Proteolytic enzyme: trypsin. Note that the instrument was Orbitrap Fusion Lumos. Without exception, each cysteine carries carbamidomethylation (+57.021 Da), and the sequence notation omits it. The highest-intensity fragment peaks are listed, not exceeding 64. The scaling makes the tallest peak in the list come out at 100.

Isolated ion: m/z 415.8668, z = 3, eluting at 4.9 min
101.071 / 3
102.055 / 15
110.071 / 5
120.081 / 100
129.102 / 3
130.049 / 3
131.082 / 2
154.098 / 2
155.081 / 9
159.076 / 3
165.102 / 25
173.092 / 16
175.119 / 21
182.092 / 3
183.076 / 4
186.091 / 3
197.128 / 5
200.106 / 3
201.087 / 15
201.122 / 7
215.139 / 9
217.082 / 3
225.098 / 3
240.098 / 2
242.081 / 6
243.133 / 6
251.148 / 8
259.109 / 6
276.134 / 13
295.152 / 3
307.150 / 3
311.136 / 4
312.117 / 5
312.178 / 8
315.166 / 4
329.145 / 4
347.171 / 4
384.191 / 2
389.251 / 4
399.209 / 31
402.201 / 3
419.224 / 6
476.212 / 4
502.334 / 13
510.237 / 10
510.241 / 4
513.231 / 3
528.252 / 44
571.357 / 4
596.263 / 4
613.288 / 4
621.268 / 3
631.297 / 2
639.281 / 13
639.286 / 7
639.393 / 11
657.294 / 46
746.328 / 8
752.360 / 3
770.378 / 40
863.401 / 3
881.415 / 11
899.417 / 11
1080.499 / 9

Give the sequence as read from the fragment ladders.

The uncharged mass of the precursor at m/z 415.8668 (3+) is 1244.579 Da.

Take water plus a proton (19.018) as the start and read the y series from the C-terminus:
y1 175.119: +156.101 = R
y2 312.178: +137.059 = H
y3 399.209: +87.031 = S
y4 528.252: +129.043 = E
y5 657.294: +129.042 = E
y6 770.378: +113.084 = L/I
y7 899.417: +129.039 = E
Interval from the last y ion to the full peptide (MH+): 346.17 = a gap of unknown composition

From a start of one proton (1.007), the b ions read from the N-terminal end:
b2 276.134: +275.127 = possibly F + Q, or K + M(+15.99) (order not shown)
b3 347.171: +71.037 = A
b4 476.212: +129.041 = E

These singly charged ions give only part of the sequence: (275.127 Da)AELEESHR. L is written for L/I.

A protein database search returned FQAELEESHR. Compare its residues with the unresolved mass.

- FQ: calculated 275.127, observed 275.127
Total: 1244.579 Da calculated, 1244.579 Da from the precursor.

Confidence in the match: 99%
Fragment matches: Q immonium (101.071), E immonium (102.055), H immonium (110.071), F immonium (120.081), int. AE-CO (173.092), y1 (175.119), int. AE-H2O (183.076), y3 2+ (200.106), int. AE (201.087), int. EL-CO (215.139), int. ES (217.082), int. SH (225.098), int. EL (243.133), b2-NH3 (259.109), b2 (276.134), y2-NH3 (295.152), int. QAE-H2O (311.136), y2 (312.178), int. QAE (329.145), b3 (347.171), y3 (399.209), b4 (476.212), y4-H2O (510.241), y4 (528.252), y5-H2O (639.286), y5 (657.294), y6-H2O (752.360), y6 (770.378), y7-H2O (881.415), y7 (899.417), y9-H2O (1080.499)